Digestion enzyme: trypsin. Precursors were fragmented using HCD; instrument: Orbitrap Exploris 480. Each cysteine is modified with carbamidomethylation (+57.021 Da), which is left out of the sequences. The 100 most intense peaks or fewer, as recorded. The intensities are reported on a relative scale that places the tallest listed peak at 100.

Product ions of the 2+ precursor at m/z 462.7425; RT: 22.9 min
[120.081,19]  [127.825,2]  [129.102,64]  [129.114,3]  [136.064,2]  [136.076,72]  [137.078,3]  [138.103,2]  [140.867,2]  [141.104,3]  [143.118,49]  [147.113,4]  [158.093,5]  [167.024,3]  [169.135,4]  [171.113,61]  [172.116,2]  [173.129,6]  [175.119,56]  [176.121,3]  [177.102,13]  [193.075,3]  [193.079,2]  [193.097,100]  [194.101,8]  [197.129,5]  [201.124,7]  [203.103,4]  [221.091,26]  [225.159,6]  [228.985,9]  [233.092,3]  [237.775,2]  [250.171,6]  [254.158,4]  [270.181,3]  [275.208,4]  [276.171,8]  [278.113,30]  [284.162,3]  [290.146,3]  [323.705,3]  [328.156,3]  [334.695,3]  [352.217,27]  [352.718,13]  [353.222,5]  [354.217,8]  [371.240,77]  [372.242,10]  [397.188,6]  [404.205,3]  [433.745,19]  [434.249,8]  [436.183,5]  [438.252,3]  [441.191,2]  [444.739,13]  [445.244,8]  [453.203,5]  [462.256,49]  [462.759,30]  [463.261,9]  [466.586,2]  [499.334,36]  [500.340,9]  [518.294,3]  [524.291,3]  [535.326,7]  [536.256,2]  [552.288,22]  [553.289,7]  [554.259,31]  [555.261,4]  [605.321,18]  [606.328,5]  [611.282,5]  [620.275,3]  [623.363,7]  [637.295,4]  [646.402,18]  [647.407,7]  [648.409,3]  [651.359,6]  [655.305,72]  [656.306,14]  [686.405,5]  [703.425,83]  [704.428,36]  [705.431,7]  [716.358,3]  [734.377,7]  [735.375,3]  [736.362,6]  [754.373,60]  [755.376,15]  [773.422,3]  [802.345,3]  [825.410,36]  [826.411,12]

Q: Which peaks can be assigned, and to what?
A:
175.12  y1+
290.15  y2+
554.26  y4+
655.31  y5+
328.16  y5++
754.37  y6+
825.41  y7+
171.11  b2+
270.18  b3+
158.09  y1-NH3+
436.18  y3-NH3+
637.30  y5-H2O+
736.36  y6-H2O+
404.21  y7-H2O++
143.12  a2+
129.11  imm. R
136.08  imm. Y
137.08  imm. Y isotope
172.12  b2+ isotope
176.12  y1+ isotope
555.26  y4+ isotope
656.31  y5+ isotope
755.38  y6+ isotope
826.41  y7+ isotope

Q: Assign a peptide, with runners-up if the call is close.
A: VAVTTYDR (99%)

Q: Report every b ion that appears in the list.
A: b2 and b3.

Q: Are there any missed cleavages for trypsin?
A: No site was missed.

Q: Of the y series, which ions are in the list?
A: y1, y2, y4, y5, y6 and y7.